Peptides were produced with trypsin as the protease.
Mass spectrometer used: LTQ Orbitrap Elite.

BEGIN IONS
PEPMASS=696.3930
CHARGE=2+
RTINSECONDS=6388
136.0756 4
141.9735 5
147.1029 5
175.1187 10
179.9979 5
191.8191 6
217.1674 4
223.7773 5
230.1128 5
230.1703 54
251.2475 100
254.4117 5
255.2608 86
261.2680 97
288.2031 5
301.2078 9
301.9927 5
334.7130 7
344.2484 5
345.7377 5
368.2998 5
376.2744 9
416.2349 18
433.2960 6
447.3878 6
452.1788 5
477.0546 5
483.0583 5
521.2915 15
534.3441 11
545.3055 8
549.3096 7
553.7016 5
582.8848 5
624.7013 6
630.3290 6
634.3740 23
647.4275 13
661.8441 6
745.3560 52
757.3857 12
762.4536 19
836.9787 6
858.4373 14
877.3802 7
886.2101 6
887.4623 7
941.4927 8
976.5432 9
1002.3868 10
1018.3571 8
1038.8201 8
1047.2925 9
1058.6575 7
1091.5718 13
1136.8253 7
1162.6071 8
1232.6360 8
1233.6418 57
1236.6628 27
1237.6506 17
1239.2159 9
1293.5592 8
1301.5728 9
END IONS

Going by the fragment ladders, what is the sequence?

Precursor: m/z 696.3930; charge: 2+; neutral mass: 1390.771 Da.

y ladder, starting at 19.018 for water plus a proton, read from the C-terminus:
y1 376.2744: +357.2566 = K(+229.16)
y2 433.2960: +57.0216 = G
y3 534.3441: +101.0481 = T
y4 647.4275: +113.0834 = L/I
y5 762.4536: +115.0261 = D
y7 976.5432: +214.0896 = a mass that would fit D + V
y8 1091.5718: +115.0286 = D
From the end of the y ladder to the whole peptide (MH+): 300.21 = A with the terminal +229.16

Start at 1.007 (a proton) and follow the b series from the N-terminus:
b1 301.2078: +300.2005 = A with the terminal +229.16
b2 416.2349: +115.0271 = D
b4 630.3290: +214.0941 = a mass that would fit D + V
b5 745.3560: +115.0270 = D
b6 858.4373: +113.0813 = L/I
From the end of the b ladder to the whole peptide (MH+, less water): 515.33 = an unresolved gap

Reading, N- to C-terminus: [TMT6plex]-AD{214.0941}DLTGK[TMT6plex] (unresolved stretches are given as masses). Read L as L or I.

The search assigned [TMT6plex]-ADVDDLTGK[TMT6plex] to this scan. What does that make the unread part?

214.0941 = VD (calculated 214.095)
Its calculated mass is 1390.771 Da, and the precursor gives 1390.771.

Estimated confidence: 99%
What each peak is: 230.1703 cleaved tag, 745.3560 b5, 762.4536 y5, 416.2349 b2, 858.4373 b6, 647.4275 y4, 1091.5718 y8, 534.3441 y3, 301.2078 b1, 376.2744 y1, 976.5432 y7, 433.2960 y2, 630.3290 b4